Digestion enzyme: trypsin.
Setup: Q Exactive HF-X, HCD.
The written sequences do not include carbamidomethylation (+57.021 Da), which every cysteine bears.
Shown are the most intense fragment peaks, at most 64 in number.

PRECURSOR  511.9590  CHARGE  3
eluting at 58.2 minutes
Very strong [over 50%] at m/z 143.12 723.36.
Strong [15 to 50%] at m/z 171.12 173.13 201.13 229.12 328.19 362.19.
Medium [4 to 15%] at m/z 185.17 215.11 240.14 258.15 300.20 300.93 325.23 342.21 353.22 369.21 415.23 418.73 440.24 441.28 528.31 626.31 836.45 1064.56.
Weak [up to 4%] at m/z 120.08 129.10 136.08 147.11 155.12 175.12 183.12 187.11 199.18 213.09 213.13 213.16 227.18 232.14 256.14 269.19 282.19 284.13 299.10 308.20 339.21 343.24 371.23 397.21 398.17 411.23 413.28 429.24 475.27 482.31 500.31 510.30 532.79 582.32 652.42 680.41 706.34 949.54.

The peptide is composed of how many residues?
Number of residues: 15.

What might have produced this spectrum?
GLSLVDLLPDAAHGR
Estimated confidence: secure, 99%
Next best: none close

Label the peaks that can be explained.
175.12 = y1 | 232.14 = y2 | 369.21 = y3 | 440.24 = y4 | 256.14 = y5^2 | 626.31 = y6 | 723.36 = y7 | 362.19 = y7^2 | 836.45 = y8 | 418.73 = y8^2 | 949.54 = y9 | 475.27 = y9^2 | 1064.56 = y10 | 532.79 = y10^2 | 582.32 = y11^2 | 171.12 = b2 | 258.15 = b3 | 371.23 = b4 | 706.34 = y7-NH3 | 240.14 = b3-H2O | 353.22 = b4-H2O | 680.41 = b7-H2O | 143.12 = a2 | 343.24 = a4 | 173.13 = internal LS-CO | 183.12 = internal LS-H2O | 185.17 = internal LV-CO | 187.11 = internal VD-CO | 199.18 = internal LL-CO | 201.13 = internal LS | 213.09 = internal PD | 213.16 = internal LV | 215.11 = internal VD | 227.18 = internal LL | 229.12 = internal DL | 282.19 = internal SLV-H2O | 284.13 = internal PDA | 300.20 = internal SLV | 328.19 = internal LVD | 342.21 = internal DLL | 397.21 = internal LPDA | 413.28 = internal LSLV | 415.23 = internal SLVD | 441.28 = internal LVDL

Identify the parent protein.
6-phospho-beta-glucosidase (CNY62_04775, A0A1D2KK68, Brochothrix thermosphacta), residues 30 to 44; it is shared, with other genes numbering 1.

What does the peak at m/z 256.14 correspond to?
The signal at m/z 256.14 corresponds to y5^2, namely the last 5 residues (AAHGR), charge 2+.